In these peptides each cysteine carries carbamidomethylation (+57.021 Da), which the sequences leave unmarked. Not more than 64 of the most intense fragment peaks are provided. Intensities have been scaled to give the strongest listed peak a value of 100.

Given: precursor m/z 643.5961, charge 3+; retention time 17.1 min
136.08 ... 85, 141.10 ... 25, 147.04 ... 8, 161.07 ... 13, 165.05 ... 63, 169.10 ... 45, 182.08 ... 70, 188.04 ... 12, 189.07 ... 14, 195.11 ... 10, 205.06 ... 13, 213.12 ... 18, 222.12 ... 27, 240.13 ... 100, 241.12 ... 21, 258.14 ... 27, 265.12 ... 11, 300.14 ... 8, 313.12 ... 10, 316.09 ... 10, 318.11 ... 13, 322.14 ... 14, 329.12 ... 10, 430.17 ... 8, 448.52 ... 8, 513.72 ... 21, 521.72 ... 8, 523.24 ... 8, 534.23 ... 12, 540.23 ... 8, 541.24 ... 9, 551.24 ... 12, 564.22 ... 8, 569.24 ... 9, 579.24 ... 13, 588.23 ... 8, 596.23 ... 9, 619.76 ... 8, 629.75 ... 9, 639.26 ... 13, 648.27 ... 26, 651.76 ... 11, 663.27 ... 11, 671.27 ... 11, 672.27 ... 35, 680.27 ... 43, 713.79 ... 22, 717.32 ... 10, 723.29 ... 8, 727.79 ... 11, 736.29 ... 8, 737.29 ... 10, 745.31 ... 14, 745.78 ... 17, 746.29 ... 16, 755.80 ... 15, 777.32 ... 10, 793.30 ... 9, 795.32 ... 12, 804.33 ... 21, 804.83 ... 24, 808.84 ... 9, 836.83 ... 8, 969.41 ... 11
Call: KEPAMGGHGHSHGM[+15.9949]EGMY
Match probability: 35%
Close rivals: KEPAM[+15.9949]GGHGHSHGMEGMY (20%)
These differ only in where the modification sits.
Observed mass: 1927.766 Da
Peak labels, taking the likeliest candidate:
Imm-Y	136.08
b3-H2O^2+	169.10
y1	182.08
b2-H2O	240.13
b2-NH3	241.12
b2	258.14
PAM internal	300.14
y2	313.12
EGM internal	318.11
PAMGGH internal	551.24
b16^2+	808.84

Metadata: organism=Nitrospira moscoviensis. Conditions of this sample: run type: fraction series; strain: M-1; genome: NZ_CP011801.1; material: cells; medium: NOB mineral salts medium with nitrite; setting: membrane bioreactor, steady state; extract: soluble protein fraction, high pH reversed-phase fractionated; fraction: high pH fraction 3. Cleavage enzyme: trypsin. Acquisition instrument: Q Exactive.